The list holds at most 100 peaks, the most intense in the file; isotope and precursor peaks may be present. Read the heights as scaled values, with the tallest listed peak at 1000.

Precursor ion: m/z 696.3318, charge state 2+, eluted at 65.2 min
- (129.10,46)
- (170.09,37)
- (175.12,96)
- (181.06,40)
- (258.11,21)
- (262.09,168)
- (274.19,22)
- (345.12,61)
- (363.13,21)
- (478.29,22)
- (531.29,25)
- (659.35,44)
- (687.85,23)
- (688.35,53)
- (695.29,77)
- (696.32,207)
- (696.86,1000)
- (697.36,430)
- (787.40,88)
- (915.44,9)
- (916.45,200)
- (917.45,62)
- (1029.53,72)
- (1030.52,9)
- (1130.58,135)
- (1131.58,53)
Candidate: NM(ox)TIEQQAGEVR (high, 99%)
Modifications: oxidation on M2
Formula: C55H94N18O22S
Monoisotopic mass: 1390.6511 Da
Error: -1.5 ppm
Share of listed intensity explained: 35%
Backbone bonds with an ion: 8 of 11
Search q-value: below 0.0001
Protein: Inosine-5'-monophosphate dehydrogenase (guaB, Q88P22)
Species: Pseudomonas putida
Precursor neutral mass: 1390.649 Da
Peak annotations:
  175.12 y(1)+
  258.11 internal-EQ
  262.09 b(2)+
  274.19 y(2)+
  345.12 b(3)-H2O+
  363.13 b(3)+
  531.29 y(5)+
  659.35 y(6)+
  787.40 y(7)+
  916.45 y(8)+
  917.45 y(8)+ M+1
  1029.53 y(9)+
  1130.58 y(10)+
  1131.58 y(10)+ M+1

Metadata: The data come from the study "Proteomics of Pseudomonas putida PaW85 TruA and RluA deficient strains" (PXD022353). Organism: Pseudomonas putida KT2440. The digestion used trypsin. Source instrument: LTQ Orbitrap XL.